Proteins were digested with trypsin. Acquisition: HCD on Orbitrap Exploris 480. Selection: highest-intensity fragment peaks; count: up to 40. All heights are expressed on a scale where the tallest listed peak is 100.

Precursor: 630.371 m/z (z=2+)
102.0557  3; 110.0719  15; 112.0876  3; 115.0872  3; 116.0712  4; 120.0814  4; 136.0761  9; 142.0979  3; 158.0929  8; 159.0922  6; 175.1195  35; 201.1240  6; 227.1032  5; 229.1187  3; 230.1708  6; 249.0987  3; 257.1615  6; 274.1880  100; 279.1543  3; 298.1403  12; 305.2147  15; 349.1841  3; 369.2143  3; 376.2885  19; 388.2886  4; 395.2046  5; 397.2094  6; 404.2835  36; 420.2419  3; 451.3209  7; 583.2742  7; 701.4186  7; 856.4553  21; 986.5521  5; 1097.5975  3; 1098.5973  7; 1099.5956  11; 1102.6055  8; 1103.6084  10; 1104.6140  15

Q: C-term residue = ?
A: R (arginine).

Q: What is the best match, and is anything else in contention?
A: (tmtpro)-VPEAVADVR (prob. 0.99)

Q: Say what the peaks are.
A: {"imm E": 102.0557, "imm R-17": 112.0876, "y1-17": 158.0929, "y1": 175.1195, "int PE": 227.1032, "y2-17": 257.1615, "y2": 274.1880, "int PEA": 298.1403, "intact tag": 305.2147, "a1": 376.2885, "int PEAV": 397.2094, "b1": 404.2835, "int PEAVAD": 583.2742, "b4": 701.4186, "y8": 856.4553, "b7": 986.5521}

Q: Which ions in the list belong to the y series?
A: y1, y2 and y8.

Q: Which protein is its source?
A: Adrenodoxin, mitochondrial (Fdx1, P46656), residues 171 to 179.